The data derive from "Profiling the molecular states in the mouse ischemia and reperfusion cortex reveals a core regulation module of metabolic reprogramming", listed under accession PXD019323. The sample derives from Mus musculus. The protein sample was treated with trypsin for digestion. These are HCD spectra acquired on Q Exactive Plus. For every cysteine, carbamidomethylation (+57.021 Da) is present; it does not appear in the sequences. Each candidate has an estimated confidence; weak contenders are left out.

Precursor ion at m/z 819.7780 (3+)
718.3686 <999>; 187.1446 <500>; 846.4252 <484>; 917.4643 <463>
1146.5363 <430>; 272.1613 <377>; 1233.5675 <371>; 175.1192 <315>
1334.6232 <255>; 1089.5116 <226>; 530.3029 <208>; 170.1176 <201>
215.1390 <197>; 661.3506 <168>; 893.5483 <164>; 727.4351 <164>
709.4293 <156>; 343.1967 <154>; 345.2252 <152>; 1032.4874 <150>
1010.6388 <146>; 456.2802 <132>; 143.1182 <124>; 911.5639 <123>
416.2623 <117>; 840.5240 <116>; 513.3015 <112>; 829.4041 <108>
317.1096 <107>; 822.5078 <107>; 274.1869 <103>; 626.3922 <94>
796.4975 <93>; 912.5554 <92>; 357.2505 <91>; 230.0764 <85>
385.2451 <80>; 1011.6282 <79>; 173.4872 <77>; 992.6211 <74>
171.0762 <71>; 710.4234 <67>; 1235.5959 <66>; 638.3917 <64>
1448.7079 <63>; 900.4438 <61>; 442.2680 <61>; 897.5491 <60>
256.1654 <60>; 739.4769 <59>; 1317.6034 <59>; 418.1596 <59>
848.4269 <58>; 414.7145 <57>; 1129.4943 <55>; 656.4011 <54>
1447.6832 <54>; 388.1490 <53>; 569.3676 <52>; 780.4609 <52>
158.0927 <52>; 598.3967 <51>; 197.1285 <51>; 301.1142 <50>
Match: TLGIGK[hydroxyisobutyryl]AIAVLTSGGDAQGMNAAVR [0.90]
Mods: hydroxyisobutyrylation on K6 | Elemental formula: C104H181N31O35S | Calculated mass: 2456.3057 Da | Matched intensity: 83% | Backbone bonds with an ion: 23 of 24 | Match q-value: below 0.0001 | Observed mass: 2456.312 Da
Assigned peaks: 175.1192 (y1+) | 274.1869 (y2+) | 345.2252 (y3+) | 416.2623 (y4+) | 530.3029 (y5+) | 661.3506 (y6+) | 718.3686 (y7+) | 846.4252 (y8+) | 917.4643 (y9+) | 1032.4874 (y10+) | 1089.5116 (y11+) | 1146.5363 (y12+) | 1233.5675 (y13+) | 1334.6232 (y14+) | 1447.6832 (y15+) | 215.1390 (b2+) | 272.1613 (b3+) | 385.2451 (b4+) | 442.2680 (b5+) | 656.4011 (b6+) | 727.4351 (b7+) | 840.5240 (b8+) | 911.5639 (b9+) | 456.2802 (b9++) | 1010.6388 (b10+) | 158.0927 (y1-NH3+) | 829.4041 (y8-NH3+) | 900.4438 (y9-NH3+) | 1129.4943 (y12-NH3+) | 1317.6034 (y14-NH3+) | 197.1285 (b2-H2O+) | 638.3917 (b6-H2O+) | 709.4293 (b7-H2O+) | 822.5078 (b8-H2O+) | 893.5483 (b9-H2O+) | 992.6211 (b10-H2O+) | 187.1446 (a2+) | 357.2505 (a4+) | 230.0764 (int. GGD) | 256.1654 (int. AIA) | 301.1142 (int. GGDA) | 317.1096 (int. SGGD) | 343.1967 (int. GK[hydroxyisobutyryl]A)